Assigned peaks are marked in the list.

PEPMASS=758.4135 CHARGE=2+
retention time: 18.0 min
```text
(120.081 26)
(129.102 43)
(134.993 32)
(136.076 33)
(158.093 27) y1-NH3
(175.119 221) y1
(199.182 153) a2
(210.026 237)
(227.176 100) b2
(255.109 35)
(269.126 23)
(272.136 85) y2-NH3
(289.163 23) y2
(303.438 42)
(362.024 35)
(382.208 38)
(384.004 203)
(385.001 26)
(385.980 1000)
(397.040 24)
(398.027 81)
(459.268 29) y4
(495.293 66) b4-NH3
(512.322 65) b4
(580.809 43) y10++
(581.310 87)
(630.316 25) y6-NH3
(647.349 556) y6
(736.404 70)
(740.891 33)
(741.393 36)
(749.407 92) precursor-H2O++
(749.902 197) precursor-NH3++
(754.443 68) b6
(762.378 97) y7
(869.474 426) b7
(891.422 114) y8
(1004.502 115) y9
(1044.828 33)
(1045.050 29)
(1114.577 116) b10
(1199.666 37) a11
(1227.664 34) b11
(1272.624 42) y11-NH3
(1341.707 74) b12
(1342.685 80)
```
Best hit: ILERIEDSTGLNR, 99%
Mass error: +4.7 ppm
Intensity explained: 56%
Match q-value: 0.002
Source protein: Ribosome quality control complex subunit TCF25 (TCF25, Q9BQ70)
Location: 153-165
Organism: Homo sapiens
Neutral mass: 1514.812 Da

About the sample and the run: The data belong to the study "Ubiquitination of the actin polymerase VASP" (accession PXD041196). The sample was sourced from Homo sapiens. Protease: trypsin. Fragmentation was carried out by HCD, with Q Exactive HF as the instrument.